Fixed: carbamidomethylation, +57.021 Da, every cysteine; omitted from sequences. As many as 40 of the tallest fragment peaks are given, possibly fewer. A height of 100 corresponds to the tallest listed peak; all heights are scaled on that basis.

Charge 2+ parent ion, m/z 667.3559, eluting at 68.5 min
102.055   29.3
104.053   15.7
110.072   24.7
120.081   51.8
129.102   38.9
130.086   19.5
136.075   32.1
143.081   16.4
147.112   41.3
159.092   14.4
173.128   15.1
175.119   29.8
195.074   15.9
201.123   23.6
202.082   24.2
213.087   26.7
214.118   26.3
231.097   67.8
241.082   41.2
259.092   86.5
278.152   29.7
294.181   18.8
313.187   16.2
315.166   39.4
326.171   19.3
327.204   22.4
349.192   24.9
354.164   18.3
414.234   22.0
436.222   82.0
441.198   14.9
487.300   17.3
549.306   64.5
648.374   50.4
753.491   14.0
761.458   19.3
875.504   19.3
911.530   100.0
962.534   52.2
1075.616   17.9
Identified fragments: y(1) +K (147.112) | y(2) +M (278.152) | y(3) +A (349.192) | y(4) +S (436.222) | y(5) +I (549.306) | y(6) +V (648.374) | y(7) +L (761.458) | y(8) +N (875.504) | y(9) +S (962.534) | y(10) +I (1075.616) | b(2) +EE (259.092) | y(1)-H2O (129.102) | y(1)-NH3 (130.086) | b(2)-H2O (241.082) | b(3)-H2O (354.164) | b(4)-H2O (441.198) | a(1) (102.055) | a(2) (231.097) | int. IS-CO (173.128) | int. IS (201.123) | int. SN (202.082) | int. ISN (315.166) | int. NLV (327.204) | int. SNLV (414.234) | immonium M (104.053)
ID: EEISNLVISAMK, probability 0.99
Chemical formula: C57H100N14O20S
Calculated monoisotopic mass: 1332.6959 Da
Precursor mass error: +1.0 ppm
Explained intensity: 68%
Cleavages seen: 10 of 11

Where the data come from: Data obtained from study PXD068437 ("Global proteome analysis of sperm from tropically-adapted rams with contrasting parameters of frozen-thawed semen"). Species: Ovis aries. Experimental condition: strain: hair sheep. For digestion, trypsin was used. For these measurements the instrument was Q Exactive Plus.